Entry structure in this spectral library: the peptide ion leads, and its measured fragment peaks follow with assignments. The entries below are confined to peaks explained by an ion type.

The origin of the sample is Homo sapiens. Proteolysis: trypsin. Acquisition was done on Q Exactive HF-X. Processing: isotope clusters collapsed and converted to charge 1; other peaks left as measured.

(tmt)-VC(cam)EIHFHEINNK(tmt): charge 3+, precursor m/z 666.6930
110.072 100 immonium H
120.081 6 immonium F
230.171 87 whole tag
239.114 5 internal HE-CO
249.099 5 internal HE-H2O
257.141 11 internal HF-CO
267.109 16 internal HE
285.136 15 internal HF
301.245 4 a1
329.240 10 b1
376.277 22 y1
414.178 8 internal FHE
489.270 6 b2
490.320 12 y2
492.279 4 y6 2+
587.336 4 y3-NH3
590.319 11 a3
604.363 27 y3
618.313 49 b3
703.402 12 a4
717.447 25 y4
731.398 53 b4
828.476 3 y5-H2O
840.462 18 a5
846.490 22 y5
868.456 38 b5
983.550 8 y6
987.532 4 a6
1015.526 19 b6
1124.589 13 a7
1152.585 8 b7
1281.629 10 b8
Certainty: 99%

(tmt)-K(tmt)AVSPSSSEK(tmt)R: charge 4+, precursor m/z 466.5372
102.055 9 immonium E
112.087 9 immonium R-NH3
158.093 8 y1-NH3
175.119 47 y1
230.171 100 whole tag
532.379 68 y2
559.435 23 a1
587.430 16 b1
630.473 26 a2
658.467 40 b2
729.541 29 a3
757.536 46 b3
816.574 14 a4
844.568 87 b4
1000.663 8 a6
1010.642 13 b6-H2O
1019.571 27 y7
1028.652 15 b6
1106.603 39 y8
1115.685 9 b7
Certainty: 99%

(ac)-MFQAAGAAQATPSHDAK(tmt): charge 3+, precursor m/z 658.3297
101.071 12 immonium Q
110.072 24 immonium H
120.081 100 immonium F
200.104 29 internal AAG
230.171 68 whole tag
271.142 20 internal QAA
283.141 5 internal QAT-H2O
301.150 6 internal QAT
321.128 12 b2
342.179 5 internal AAQA
347.172 5 internal FQA
376.277 30 y1
442.247 7 y6 2+
447.314 31 y2
449.186 7 b3
520.224 8 b4
562.341 19 y3
699.401 22 y4
786.433 12 y5
883.487 39 y6
984.533 7 y7
1055.571 5 y8
1166.609 5 y9-NH3
Certainty: 99%